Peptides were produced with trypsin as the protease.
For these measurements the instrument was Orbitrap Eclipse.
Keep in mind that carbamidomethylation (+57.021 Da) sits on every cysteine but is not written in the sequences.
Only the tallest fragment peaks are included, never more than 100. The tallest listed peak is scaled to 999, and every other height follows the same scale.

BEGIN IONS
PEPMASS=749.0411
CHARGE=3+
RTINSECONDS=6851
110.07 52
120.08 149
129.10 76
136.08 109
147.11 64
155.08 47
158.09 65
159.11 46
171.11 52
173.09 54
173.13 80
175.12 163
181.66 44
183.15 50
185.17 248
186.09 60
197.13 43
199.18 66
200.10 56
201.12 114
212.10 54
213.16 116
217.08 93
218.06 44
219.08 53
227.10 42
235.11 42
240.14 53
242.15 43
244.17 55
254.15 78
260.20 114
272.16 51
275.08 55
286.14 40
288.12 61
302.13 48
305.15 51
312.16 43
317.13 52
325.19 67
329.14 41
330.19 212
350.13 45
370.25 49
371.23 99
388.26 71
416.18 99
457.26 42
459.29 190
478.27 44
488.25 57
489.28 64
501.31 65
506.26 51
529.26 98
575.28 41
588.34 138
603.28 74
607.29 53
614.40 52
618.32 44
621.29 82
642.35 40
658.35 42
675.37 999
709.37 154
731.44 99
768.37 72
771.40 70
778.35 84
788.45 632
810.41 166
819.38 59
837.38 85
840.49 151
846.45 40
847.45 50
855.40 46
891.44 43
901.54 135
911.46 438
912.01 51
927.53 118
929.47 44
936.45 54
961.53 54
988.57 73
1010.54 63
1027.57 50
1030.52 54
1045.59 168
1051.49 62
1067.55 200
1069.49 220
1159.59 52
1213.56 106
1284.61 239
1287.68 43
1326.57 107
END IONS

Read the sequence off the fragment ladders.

Precursor neutral mass is 2244.101 Da (m/z 749.0411, charge state 3+).

y fragments, read from the C-terminus, starting with one water and one proton (19.018):
y1 147.11: +128.09 = K
y2 260.20: +113.09 = L/I
y3 388.26: +128.06 = Q
y4 459.29: +71.03 = A
y5 588.34: +129.05 = E
y6 675.37: +87.03 = S
y7 788.45: +113.08 = L/I
y8 901.54: +113.09 = L/I
y9 988.57: +87.03 = S
y10 1045.59: +57.02 = G
MH+ minus the last y ion: 1199.52 = an unresolved gap

We read the b series from the N-terminus, starting from a proton (1.007):
b2 171.11: +170.10 = a gap, perhaps A + V, or G + L/I
b3 272.16: +101.05 = T
b5 506.26: +234.10 = a gap, perhaps A + Y, or F + S, or H + P
b6 621.29: +115.03 = D
b7 768.37: +147.08 = F
b? 1069.49: +301.12 = a gap, perhaps D + W

Across the two ladders, b 1069.49 to the complement of y 1045.59: 131.04 = M

Result: {170.10}T{234.10}DF{301.12}MGSLLSEAQLK, incomplete where a mass is shown. I and L are not distinguished.

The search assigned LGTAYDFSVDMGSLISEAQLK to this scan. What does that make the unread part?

170.10 Da is LG, whose residues add up to 170.106.
234.10 Da is AY, whose residues add up to 234.100.
301.12 Da is SVD, whose residues add up to 301.127.
The peptide's calculated mass is 2244.098 Da.

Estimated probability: 0.99
Interpreted peaks: 120.08 is Imm-F | 129.10 is y1-H2O | 136.08 is Imm-Y | 147.11 is y1 | 155.08 is internal TA-H2O | 171.11 is b2 | 173.09 is internal TA | 173.13 is internal SL-CO | 200.10 is internal AQ | 201.12 is internal SL | 217.08 is internal SE | 235.11 is internal AY | 242.15 is internal QL | 244.17 is a3 | 254.15 is b3-H2O | 260.20 is y2 | 272.16 is b3 | 288.12 is internal SEA | 302.13 is internal SVD | 325.19 is b4-H2O | 329.14 is internal EAQ | 350.13 is internal AYD | 370.25 is y3-H2O | 371.23 is y3-NH3 | 388.26 is y3 | 416.18 is internal SEAQ | 459.29 is y4 | 478.27 is a5 | 488.25 is b5-H2O | 506.26 is b5 | 588.34 is y5 | 603.28 is b6-H2O | 621.29 is b6 | 658.35 is y6-NH3 | 675.37 is y6 | 768.37 is b7 | 788.45 is y7 | 837.38 is b8-H2O | 901.54 is y8 | 936.45 is b9-H2O | 988.57 is y9 | 1045.59 is y10 | 1051.49 is b10-H2O | 1069.49 is b10 | 1326.57 is b13-H2O